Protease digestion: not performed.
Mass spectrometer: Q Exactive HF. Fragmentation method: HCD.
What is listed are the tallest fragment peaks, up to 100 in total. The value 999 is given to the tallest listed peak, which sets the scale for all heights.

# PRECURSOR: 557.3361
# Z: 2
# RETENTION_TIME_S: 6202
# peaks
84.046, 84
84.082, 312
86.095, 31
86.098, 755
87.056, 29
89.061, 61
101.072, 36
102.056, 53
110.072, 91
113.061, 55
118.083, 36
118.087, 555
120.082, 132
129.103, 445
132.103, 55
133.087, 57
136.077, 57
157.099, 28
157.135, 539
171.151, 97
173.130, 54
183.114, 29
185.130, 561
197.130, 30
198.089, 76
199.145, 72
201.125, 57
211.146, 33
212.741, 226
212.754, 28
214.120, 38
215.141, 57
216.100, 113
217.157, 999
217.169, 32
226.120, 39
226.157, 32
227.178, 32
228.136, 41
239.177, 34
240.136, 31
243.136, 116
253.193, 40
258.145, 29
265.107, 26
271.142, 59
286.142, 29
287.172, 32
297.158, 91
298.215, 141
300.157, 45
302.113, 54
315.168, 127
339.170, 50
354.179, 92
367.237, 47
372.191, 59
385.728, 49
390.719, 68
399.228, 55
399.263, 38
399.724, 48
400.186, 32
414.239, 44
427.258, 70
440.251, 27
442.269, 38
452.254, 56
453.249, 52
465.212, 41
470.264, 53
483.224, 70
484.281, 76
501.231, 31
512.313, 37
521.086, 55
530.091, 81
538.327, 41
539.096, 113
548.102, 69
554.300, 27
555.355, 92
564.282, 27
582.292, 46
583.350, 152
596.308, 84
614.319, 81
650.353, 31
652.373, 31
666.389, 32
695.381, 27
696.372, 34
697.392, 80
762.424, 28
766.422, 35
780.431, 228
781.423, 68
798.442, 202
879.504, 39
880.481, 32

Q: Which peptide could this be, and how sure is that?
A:
1. ALLEGVNTVVV (99%)

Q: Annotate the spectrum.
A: 118.087: y1, 217.157: y2, 185.130: b2, 298.215: b3, 427.258: b4, 484.281: b5, 583.350: b6, 697.392: b7, 798.442: b8, 199.145: y2-H2O, 399.263: y4-H2O, 780.431: b8-H2O, 879.504: b9-H2O, 880.481: b9-NH3, 157.135: a2, 555.355: a6, 129.103: internal GV-CO, 157.099: internal GV, 173.130: internal TV-CO, 183.114: internal TV-H2O, 198.089: internal NT-H2O, 201.125: internal TV, 214.120: internal VN, 215.141: internal LE-CO, 216.100: internal NT, 227.178: internal LL, 243.136: internal LE, 271.142: internal GVN, 286.142: internal EGV, 297.158: internal VNT-H2O, 300.157: internal LEG, 315.168: internal VNT, 372.191: internal GVNT, 399.228: internal LEGV, 400.186: internal EGVN, 414.239: internal VNTV, 84.046: imm E-H2O, 86.098: imm L/I, 87.056: imm N, 102.056: imm E, 781.423: b8-H2O 13C